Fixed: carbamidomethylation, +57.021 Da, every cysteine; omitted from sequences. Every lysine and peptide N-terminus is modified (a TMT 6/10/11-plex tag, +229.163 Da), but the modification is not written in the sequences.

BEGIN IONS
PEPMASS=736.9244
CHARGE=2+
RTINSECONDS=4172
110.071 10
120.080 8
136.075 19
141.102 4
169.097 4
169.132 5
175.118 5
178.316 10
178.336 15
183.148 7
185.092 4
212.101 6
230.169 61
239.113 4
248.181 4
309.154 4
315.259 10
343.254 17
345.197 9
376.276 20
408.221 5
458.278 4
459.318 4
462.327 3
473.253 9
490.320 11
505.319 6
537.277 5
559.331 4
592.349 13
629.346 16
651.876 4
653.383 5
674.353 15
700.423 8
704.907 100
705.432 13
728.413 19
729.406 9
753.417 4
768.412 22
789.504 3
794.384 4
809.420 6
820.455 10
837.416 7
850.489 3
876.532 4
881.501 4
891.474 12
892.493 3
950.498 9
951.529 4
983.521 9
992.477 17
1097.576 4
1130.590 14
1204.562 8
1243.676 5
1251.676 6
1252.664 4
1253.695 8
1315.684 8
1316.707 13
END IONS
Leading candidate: LFYDISEK (0.99)
Error: +1.0 ppm; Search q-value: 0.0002; Taxon: Homo sapiens; Measured neutral mass: 1471.834 Da
Peak identities: [(120.080, "immonium F"), (136.075, "immonium Y"), (230.169, "whole tag"), (315.259, "a1"), (343.254, "b1"), (376.276, "y1"), (462.327, "a2"), (490.320, "b2"), (505.319, "y2"), (592.349, "y3"), (653.383, "b3"), (705.432, "y4"), (728.413, "p-NH3²⁺"), (768.412, "b4"), (820.455, "y5"), (881.501, "b5"), (983.521, "y6"), (1097.576, "b7"), (1130.590, "y7")]

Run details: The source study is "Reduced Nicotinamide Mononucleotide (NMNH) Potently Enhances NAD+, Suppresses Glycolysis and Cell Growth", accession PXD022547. The sample analysed here came from Homo sapiens. The sample: material: cultured cells. Protease for the digest: trypsin. Spectra were recorded on Orbitrap Fusion Lumos using HCD fragmentation.